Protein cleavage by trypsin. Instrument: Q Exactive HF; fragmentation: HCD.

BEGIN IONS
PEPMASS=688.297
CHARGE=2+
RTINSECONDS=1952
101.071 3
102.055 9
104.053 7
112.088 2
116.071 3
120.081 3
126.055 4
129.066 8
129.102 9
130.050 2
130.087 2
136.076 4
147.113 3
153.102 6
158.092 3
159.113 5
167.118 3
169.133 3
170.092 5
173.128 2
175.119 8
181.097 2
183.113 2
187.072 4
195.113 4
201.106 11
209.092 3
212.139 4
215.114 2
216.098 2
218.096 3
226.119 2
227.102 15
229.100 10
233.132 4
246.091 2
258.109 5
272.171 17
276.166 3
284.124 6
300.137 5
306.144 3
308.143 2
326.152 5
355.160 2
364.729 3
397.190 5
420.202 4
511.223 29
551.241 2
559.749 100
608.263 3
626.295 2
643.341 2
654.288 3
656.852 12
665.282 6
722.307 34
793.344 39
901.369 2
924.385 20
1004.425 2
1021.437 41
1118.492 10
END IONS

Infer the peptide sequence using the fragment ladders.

The precursor sits at m/z 688.297 with charge 2+, so the neutral mass is 1374.579 Da.

Stepping through the y ions from the C-terminus, beginning from water plus a proton (19.018):
y1 175.119: +156.101 = R
y ion 420.202: +245.083 = a gap that fits M + N (order open)
y ion 551.241: +131.039 = M
y ion 608.263: +57.022 = G
y ion 665.282: +57.019 = G
y ion 722.307: +57.025 = G
y ion 793.344: +71.037 = A
y ion 924.385: +131.041 = M
y ion 1021.437: +97.052 = P
y ion 1118.492: +97.055 = P
End of the y ladder to MH+: 257.09 = a gap that fits E + Q (order open)

b series, reading in from the N-terminus, initial value a proton (1.007):
b ion 129.066: +128.059 = a gap that fits Q, or A + G (order open)
b ion 258.109: +129.043 = E
b ion 355.160: +97.051 = P
b ion 654.288: +299.128 = an unresolved gap

Sequence with mass gaps: [gap 128.059]EPPMAGGGM[gap 245.083]R.

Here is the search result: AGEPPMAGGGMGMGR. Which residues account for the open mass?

128.059 Da is AG, whose residues add up to 128.059.
245.083 Da is GMG, whose residues add up to 245.083.
Calculated mass 1374.584 Da; observed 1374.579 Da.

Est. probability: 99%
Fragment matches:
| m/z | ion |
|---|---|
| 101.071 | a2 |
| 102.055 | imm. E |
| 104.053 | imm. M |
| 112.088 | imm. R-NH3 |
| 129.066 | b2 |
| 158.092 | y1-NH3 |
| 167.118 | internal PP-CO |
| 175.119 | y1 |
| 187.072 | internal GE |
| 195.113 | internal PP |
| 201.106 | internal PM-CO |
| 209.092 | internal EP-H2O |
| 215.114 | y2-NH3 |
| 227.102 | internal EP |
| 229.100 | internal PM |
| 246.091 | internal GGM |
| 258.109 | b3 |
| 284.124 | internal GEP |
| 300.137 | internal PMA |
| 326.152 | internal PPM |
| 355.160 | b4 |
| 397.190 | internal PPMA |
| 420.202 | y4 |
| 511.223 | y11^2+ |
| 551.241 | y5 |
| 559.749 | y12^2+ |
| 608.263 | y6 |
| 626.295 | a7 |
| 654.288 | b7 |
| 665.282 | y7 |
| 722.307 | y8 |
| 793.344 | y9 |
| 924.385 | y10 |
| 1021.437 | y11 |
| 1118.492 | y12 |